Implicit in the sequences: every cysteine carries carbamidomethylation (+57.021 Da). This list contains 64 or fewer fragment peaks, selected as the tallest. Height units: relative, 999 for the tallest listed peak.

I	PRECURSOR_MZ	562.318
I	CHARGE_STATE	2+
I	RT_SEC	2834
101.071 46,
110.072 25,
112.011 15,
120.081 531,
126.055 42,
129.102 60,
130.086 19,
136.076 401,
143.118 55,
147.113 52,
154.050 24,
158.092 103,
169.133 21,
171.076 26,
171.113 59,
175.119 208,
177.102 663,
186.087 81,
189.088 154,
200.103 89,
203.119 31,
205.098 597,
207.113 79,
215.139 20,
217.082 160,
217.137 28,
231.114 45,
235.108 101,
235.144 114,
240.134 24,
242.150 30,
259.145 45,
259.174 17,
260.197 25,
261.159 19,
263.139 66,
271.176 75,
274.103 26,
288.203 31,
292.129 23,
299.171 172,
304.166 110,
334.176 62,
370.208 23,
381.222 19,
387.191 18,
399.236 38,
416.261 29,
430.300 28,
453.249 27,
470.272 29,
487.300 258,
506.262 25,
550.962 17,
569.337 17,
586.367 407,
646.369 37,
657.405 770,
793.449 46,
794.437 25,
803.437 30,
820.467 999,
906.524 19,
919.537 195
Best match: GFVYAVAQIR
Certainty: 99%
Alternatives: none
Modified residues: none; Chemical formula: C53H82N14O13; Monoisotopic mass: 1122.6186 Da; Backbone bonds with an ion: 8 of 9; Protein: Protease 2 (ptrB, S5ZKZ4); Location: 513-522; Neutral mass: 1122.621 Da; Order taken from the database: G1-F2
Peak identities: imm Q (101.07), imm F (120.08), imm Y (136.08), int(AV-CO) (143.12), y1-NH3 (158.09), int(AV) (171.11), y1 (175.12), a2 (177.10), int(AQ) (200.10), b2 (205.10), int(YA-CO) (207.11), int(YA) (235.11), int(VY-CO) (235.14), int(QI) (242.15), int(VY) (263.14), y2-NH3 (271.18), y2 (288.20), int(VAQ) (299.17), b3 (304.17), int(VYA) (334.18), int(AVAQ) (370.21), y3-NH3 (399.24), y3 (416.26), y4-NH3 (470.27), y4 (487.30), y5-NH3 (569.34), y5 (586.37), y6 (657.41), y7-NH3 (803.44), y7 (820.47), y8 (919.54)

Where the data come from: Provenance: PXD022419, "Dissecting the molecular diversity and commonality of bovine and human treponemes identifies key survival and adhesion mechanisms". Digestion was done with trypsin. The spectra were recorded on Q Exactive.